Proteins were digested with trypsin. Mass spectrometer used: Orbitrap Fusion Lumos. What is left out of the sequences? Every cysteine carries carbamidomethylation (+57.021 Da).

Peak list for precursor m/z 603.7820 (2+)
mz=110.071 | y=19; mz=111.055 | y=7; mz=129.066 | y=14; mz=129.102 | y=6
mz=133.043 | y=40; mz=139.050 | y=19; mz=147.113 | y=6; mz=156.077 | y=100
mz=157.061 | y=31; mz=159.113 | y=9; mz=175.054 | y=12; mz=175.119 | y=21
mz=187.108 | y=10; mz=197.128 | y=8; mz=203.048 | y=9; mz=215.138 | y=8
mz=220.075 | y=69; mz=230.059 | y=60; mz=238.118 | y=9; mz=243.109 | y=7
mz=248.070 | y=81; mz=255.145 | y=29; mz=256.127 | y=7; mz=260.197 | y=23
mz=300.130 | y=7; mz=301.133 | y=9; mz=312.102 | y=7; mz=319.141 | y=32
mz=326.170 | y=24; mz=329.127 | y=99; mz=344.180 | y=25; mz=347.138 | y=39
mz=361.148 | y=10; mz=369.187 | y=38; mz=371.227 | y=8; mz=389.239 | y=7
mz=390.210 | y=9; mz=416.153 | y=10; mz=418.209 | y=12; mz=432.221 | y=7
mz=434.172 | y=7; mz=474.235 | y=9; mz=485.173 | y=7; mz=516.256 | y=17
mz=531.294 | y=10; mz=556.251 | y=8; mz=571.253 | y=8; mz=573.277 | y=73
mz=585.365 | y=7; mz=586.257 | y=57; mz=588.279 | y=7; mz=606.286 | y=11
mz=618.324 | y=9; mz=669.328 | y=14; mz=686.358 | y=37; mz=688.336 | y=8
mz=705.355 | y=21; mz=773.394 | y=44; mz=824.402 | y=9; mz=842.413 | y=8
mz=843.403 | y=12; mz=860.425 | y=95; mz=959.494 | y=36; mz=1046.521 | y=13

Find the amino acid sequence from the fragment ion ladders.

The neutral mass of the precursor (m/z 603.7820, 2+) is 1205.549 Da.

y series read C-terminus first; origin at water plus a proton (19.018):
y1 156.077: +137.059 = H
y2 255.145: +99.068 = V
y3 369.187: +114.042 = N
y4 516.256: +147.069 = F
y5 573.277: +57.021 = G
y6 686.358: +113.081 = L/I
y7 773.394: +87.036 = S
y8 860.425: +87.031 = S
y9 959.494: +99.069 = V
y10 1046.521: +87.027 = S
Final y -> MH+: 160.04 = C(+57.02)

b-ion ladder, read starting at the N-terminus, from a single proton (1.007):
b2 248.070: +247.063 = perhaps C(+57.02) + S (order unknown)
b3 347.138: +99.068 = V
b4 434.172: +87.034 = S

Record: peptide CSVSSLGFNVH, matched; mass 1205.550 Da, calculated. These steps cannot tell L from I.

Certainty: very high
Assigned peaks: 110.071 imm H, 133.043 a1, 156.077 y1, 159.113 internal SV-CO, 187.108 internal SV, 220.075 a2, 230.059 b2-H2O, 248.070 b2, 255.145 y2, 319.141 a3, 329.127 b3-H2O, 347.138 b3, 369.187 y3, 418.209 internal GFNV, 432.221 internal LGFN, 434.172 b4, 516.256 y4, 556.251 y5-NH3, 573.277 y5, 686.358 y6, 773.394 y7, 842.413 y8-H2O, 843.403 y8-NH3, 860.425 y8, 959.494 y9, 1046.521 y10